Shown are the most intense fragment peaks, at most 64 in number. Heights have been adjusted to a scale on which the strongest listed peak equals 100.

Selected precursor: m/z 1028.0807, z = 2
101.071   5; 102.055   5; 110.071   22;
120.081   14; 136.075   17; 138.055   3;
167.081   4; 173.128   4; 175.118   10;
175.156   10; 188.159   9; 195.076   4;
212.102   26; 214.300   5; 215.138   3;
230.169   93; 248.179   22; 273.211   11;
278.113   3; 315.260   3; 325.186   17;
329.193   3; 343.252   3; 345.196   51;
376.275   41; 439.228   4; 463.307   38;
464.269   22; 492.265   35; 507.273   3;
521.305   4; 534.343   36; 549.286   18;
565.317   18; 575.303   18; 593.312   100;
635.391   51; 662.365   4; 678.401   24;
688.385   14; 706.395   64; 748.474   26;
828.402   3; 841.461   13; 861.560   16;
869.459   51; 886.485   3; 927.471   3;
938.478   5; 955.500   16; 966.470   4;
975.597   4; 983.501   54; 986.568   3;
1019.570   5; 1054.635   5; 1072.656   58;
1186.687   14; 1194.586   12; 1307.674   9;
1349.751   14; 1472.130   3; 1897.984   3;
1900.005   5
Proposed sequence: [+229.1629]-DFTIYNPNLLTASK[+229.1629]
Match confidence: 0.99
Mods: a TMT 6/10/11-plex tag on the N-terminus and a TMT 6/10/11-plex tag on K14 | Formula: C89[13C]8H153N19[15N]2O27 | Explained intensity: 85% | Bond coverage: 13 of 13 | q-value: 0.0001 | Neutral mass: 2054.147 Da
Identified fragments: 120.081 [immonium F] | 136.075 [immonium Y] | 212.102 [int NP] | 215.138 [int TI] | 230.169 [intact tag] | 278.113 [int YN] | 325.186 [int PNL] | 345.196 [b1] | 376.275 [y1] | 439.228 [int NPNL] | 463.307 [y2] | 464.269 [a2] | 492.265 [b2] | 534.343 [y3] | 565.317 [a3] | 575.303 [b3-H2O] | 593.312 [b3] | 635.391 [y4] | 678.401 [a4] | 688.385 [b4-H2O] | 706.395 [b4] | 748.474 [y5] | 841.461 [a5] | 861.560 [y6] | 869.459 [b5] | 955.500 [a6] | 966.470 [b6-NH3] | 975.597 [y7] | 983.501 [b6] | 1019.570 [parent-NH3++] | 1054.635 [y8-H2O] | 1072.656 [y8] | 1186.687 [y9] | 1194.586 [b8] | 1307.674 [b9] | 1349.751 [y10]

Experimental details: Sample organism: Homo sapiens. Cells lysed in RapiGest/HEPES, reduced (DTT), alkylated (iodoacetamide), two-step trypsin digestion, iST desalting, TMT-10plex labelling, high-pH reversed-phase fractionation; nanoLC C18 on Q Exactive Plus, DDA top-10. Proteins were cut into peptides with trypsin. Peptides were fragmented with HCD.